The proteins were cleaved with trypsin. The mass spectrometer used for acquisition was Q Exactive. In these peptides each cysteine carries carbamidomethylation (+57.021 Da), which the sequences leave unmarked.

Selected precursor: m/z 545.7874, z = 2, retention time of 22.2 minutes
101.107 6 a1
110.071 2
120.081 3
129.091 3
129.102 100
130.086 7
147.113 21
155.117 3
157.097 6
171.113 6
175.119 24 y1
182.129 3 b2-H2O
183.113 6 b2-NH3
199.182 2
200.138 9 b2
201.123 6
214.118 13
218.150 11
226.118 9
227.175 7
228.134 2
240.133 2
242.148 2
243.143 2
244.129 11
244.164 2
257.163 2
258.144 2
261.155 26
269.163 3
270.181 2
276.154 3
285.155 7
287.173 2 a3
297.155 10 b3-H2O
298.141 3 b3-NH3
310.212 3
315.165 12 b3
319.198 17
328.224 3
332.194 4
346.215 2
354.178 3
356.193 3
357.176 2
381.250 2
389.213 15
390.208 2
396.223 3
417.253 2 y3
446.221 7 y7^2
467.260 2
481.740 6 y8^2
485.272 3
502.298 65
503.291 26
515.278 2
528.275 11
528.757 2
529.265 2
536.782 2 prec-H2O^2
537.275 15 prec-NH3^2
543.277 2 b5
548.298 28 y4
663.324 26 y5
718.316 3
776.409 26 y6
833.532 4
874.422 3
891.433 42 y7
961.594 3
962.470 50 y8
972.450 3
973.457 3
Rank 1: KADIDMNKR
Match confidence: 99%
Modifications: none; Theoretical neutral mass: 1089.5601 Da; Explained intensity: 38%; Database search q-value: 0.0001; Observed mass: 1089.560 Da; Order taken from the database: N7-K8